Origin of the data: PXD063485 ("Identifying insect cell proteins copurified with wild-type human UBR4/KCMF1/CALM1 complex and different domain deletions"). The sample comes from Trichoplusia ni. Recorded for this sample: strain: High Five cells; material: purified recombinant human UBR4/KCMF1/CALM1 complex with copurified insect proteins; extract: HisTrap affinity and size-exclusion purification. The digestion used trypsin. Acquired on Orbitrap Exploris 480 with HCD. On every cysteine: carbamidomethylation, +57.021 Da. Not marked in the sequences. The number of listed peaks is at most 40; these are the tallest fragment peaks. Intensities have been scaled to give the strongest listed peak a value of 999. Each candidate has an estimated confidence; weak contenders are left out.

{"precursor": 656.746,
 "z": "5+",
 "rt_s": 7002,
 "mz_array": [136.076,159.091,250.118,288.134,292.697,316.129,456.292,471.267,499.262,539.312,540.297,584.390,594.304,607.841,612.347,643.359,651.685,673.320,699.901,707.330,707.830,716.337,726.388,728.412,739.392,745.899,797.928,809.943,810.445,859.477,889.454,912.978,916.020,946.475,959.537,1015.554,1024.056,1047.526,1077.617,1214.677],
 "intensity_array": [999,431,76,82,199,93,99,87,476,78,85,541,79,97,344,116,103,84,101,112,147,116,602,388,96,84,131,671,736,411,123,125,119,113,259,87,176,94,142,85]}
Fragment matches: 136.076: imm Y, 159.091: imm W, 288.134: int. TW, 292.697: y5^2+, 316.129: int. WE, 471.267: a4, 499.262: b4, 539.312: y9^2+, 540.297: y14^3+, 584.390: y5, 607.841: y10^2+, 612.347: b5, 643.359: y11^2+, 699.901: y12^2+, 716.337: b12-H2O^2+, 726.388: b6, 728.412: y13^2+, 809.943: y14^2+, 810.445: y14^2+ 13C, 859.477: y15^2+, 889.454: b7, 916.020: y16^2+, 946.475: b8, 959.537: y17^2+, 1024.056: y18^2+, 1047.526: b9, 1077.617: y9, 1214.677: y10
Candidate peptides:
1. [Carbamyl]-ERGIINYGTWESLVYGIAHHNELPALRK | 75%
Neutral mass: 3278.694 Da